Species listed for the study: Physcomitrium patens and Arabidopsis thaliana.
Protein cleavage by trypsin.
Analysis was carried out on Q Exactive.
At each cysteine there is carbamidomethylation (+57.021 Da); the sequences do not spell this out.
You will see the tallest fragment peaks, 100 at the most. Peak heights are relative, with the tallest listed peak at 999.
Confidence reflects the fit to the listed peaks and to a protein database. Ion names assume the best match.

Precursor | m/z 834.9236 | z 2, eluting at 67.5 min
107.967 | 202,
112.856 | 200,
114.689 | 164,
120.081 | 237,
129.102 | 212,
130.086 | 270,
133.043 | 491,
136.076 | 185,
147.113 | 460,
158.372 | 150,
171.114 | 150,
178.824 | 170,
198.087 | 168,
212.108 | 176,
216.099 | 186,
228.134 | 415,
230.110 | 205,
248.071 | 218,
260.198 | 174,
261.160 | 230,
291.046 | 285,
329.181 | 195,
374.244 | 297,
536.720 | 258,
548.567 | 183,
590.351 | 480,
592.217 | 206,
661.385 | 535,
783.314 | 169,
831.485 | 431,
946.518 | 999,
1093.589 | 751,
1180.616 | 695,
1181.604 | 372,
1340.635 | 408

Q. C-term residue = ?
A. Residue: lysine (K).

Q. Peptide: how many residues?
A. Peptide length = 16 residues.

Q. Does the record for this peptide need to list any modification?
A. Yes: deamidation on N8.

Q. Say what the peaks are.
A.
ion	m/z
y1+	147.11
y2+	260.20
y5+	590.35
y6+	661.39
y8+	831.49
y9+	946.52
y10+	1093.59
y11+	1180.62
y12+	1340.64
b2+	171.11
b3+	228.13
b4+	329.18
y1-H2O+	129.10
y1-NH3+	130.09
int. GGT-H2O	198.09
int. GGT	216.10
int. CS	248.07
imm F	120.08
imm C(cam)	133.04

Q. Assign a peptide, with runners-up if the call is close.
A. IGGTCSFN[Deamidated]GLATQTIK (0.90)

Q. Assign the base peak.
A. For m/z 946.518, the assignment is y9+: the last 9 residues (NGLATQTIK), charge 1+.

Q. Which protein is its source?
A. glucan endo-1,3-beta-D-glucosidase (Q8LB06, Arabidopsis thaliana), residues 431 to 446 (not unique: other genes encoding it, 3).

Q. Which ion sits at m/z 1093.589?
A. m/z 1093.589 represents y10+, namely the last 10 residues (FNGLATQTIK), charge 1+.

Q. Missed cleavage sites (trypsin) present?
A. None were missed.